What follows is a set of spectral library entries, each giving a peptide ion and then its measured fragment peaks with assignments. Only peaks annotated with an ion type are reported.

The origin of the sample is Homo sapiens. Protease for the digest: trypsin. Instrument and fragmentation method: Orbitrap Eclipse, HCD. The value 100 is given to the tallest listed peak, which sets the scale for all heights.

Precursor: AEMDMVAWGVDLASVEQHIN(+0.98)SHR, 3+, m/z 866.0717
159.092|26 <immonium W>
175.119|19 <y1>
201.087|31 <b2>
399.211|100 <y3>
447.161|35 <b4>
514.238|87 <y4>
604.296|23 <y10 2+>
627.322|25 <y5>
764.381|32 <y6>
831.912|69 <y15 2+>
892.439|26 <y7>
924.953|50 <y16 2+>
951.473|32 <y17-H2O 2+>
960.477|60 <y17 2+>
1010.006|26 <y18 2+>
1021.482|46 <y8>
1207.584|59 <y10>
1278.619|44 <y11>
1391.716|23 <y12>
Estimated confidence: 0.99

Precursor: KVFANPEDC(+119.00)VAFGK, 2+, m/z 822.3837
120.081|19 <immonium F>
129.102|66 <y1-H2O>
186.124|16 <y2-H2O>
204.135|40 <y2>
351.205|38 <y3>
422.242|33 <y4>
521.308|21 <y5>
543.294|52 <b5-NH3>
663.217|23 <int PEDC(+119.00)V>
743.318|26 <y6>
1084.448|100 <y9>
Estimated confidence: 0.90

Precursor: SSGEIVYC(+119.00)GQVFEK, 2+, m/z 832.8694
129.102|10 <y1-H2O>
136.076|11 <immonium Y>
147.113|10 <y1>
157.061|6 <b2-H2O>
175.071|13 <b2>
186.089|7 <int GQ>
187.072|25 <int GE>
214.082|34 <b3-H2O>
232.094|7 <b3>
243.133|12 <int EI>
274.105|18 <int SGE>
285.155|12 <int GQV>
300.157|28 <int GEI>
333.143|18 <a4>
343.126|20 <b4-H2O>
361.136|78 <b4>
387.190|14 <int SGEI>
423.223|38 <y3>
446.228|21 <a5>
456.210|14 <b5-H2O>
474.220|29 <b5>
522.294|27 <y4>
707.373|38 <y6>
929.386|55 <y7>
1092.450|100 <y8>
1191.523|66 <y9>
1304.592|12 <y10>
Estimated confidence: 0.90

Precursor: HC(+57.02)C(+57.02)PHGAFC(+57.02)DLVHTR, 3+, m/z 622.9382
110.071|99 <immonium H>
175.118|43 <y1>
298.095|35 <b2>
346.624|68 <b5 2+>
375.136|100 <b6 2+>
410.656|90 <b7 2+>
458.132|31 <b3>
512.290|29 <y4>
625.385|50 <y5>
705.346|29 <y12 2+>
740.408|52 <y6>
865.375|43 <y14 2+>
900.435|74 <y7>
1047.493|45 <y8>
1175.572|67 <y10>
Estimated confidence: 0.99